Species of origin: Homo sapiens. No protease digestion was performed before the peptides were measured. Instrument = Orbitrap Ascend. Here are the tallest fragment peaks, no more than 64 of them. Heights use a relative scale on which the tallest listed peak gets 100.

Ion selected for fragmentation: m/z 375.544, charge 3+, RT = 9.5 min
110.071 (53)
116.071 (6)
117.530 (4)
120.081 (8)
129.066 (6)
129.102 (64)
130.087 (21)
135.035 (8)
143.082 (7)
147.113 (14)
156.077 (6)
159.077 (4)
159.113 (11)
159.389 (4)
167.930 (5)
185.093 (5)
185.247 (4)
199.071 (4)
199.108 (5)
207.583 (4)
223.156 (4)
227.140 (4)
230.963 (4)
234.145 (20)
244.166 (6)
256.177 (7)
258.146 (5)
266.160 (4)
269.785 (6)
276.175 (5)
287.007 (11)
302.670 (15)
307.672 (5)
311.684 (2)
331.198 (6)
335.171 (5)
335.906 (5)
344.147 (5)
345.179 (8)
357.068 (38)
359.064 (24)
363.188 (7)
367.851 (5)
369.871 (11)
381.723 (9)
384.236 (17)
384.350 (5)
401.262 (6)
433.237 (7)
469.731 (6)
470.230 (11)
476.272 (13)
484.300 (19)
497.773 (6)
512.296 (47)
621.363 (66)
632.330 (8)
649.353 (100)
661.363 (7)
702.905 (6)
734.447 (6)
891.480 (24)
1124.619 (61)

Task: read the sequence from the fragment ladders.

The neutral mass calculated from the precursor m/z 375.544 and charge 3+ is 1123.610 Da.

Starting from water plus a proton (19.018), the y series reads from the C-terminus:
y1 147.113: +128.095 = K
y2 234.145: +87.032 = S
y3 363.188: +129.043 = E
y4 476.272: +113.084 = L/I
Interval from the last y ion to the full peptide (MH+): 648.35 = a gap of unknown composition

With a proton (1.007) as the starting point, the b ladder from the N-terminus reads:
b2 256.177: +255.170 = perhaps R + V (order unknown)
b3 384.236: +128.059 = Q
b4 512.296: +128.060 = Q
b5 649.353: +137.057 = H
b7 891.480: +242.127 = perhaps E + L/I, or K + N (order unknown)
Beyond the last b ion, up to the whole peptide (MH+, less water): 215.13 = perhaps K + S (order unknown)

These singly charged ions give only part of the sequence: <gap 255.170>QQHLESK. L = Leu or Ile.

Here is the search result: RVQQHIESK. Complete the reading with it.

255.170: RV, 255.170 by calculation
The whole peptide comes to 1123.610 Da, against 1123.610 measured.

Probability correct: 99%
Peak annotations: [(110.071, "imm(H)"), (120.081, "b2-17(2+)"), (129.102, "y1-18"), (130.087, "y1-17"), (147.113, "y1"), (234.145, "y2"), (256.177, "b2"), (345.179, "y3-18"), (363.188, "y3"), (369.871, "parent-17(3+)"), (381.723, "b6(2+)"), (384.236, "b3"), (476.272, "y4"), (484.300, "a4"), (512.296, "b4"), (621.363, "a5"), (632.330, "b5-17"), (649.353, "b5"), (891.480, "b7"), (1124.619, "parent")]